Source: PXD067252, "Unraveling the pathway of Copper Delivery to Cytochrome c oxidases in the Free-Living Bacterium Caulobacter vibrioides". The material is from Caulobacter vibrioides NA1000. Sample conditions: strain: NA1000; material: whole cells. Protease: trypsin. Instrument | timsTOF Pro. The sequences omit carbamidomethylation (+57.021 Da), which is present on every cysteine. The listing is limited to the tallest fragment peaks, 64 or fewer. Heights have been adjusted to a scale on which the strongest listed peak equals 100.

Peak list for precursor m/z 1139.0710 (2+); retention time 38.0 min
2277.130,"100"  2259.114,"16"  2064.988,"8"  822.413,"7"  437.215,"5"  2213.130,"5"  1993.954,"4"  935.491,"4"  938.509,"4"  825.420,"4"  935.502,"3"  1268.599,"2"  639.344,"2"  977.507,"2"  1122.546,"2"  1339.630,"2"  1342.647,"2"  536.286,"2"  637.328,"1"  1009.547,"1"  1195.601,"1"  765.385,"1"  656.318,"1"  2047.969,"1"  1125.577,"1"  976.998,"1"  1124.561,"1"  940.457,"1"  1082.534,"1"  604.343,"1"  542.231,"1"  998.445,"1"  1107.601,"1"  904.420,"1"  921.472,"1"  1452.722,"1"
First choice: VIAGGANNQLADAM[Oxidation]IGQTVFDR
Est. probability: 0.99
Runners-up: -
PTMs: oxidation on M14
Molecular formula: C96H157N29O33S
Calculated monoisotopic mass: 2276.1219 Da
Explained intensity: 79%
Cleavages seen: 14 of 21
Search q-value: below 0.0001
Species: Caulobacter vibrioides
Neutral mass: 2276.127 Da
Annotated peaks: 437.215 (y3) | 536.286 (y4) | 637.328 (y5) | 765.385 (y6) | 822.413 (y7) | 935.491 (y8) | 1082.534 (y9) | 1268.599 (y11) | 1339.630 (y12) | 1452.722 (y13) | 940.457 (y17++) | 1993.954 (y19) | 2064.988 (y20) | 825.420 (b9) | 938.509 (b10) | 1009.547 (b11) | 1124.561 (b12) | 1195.601 (b13) | 1342.647 (b14) | 2047.969 (y20-NH3) | 921.472 (b10-NH3) | 2277.130 (precursor)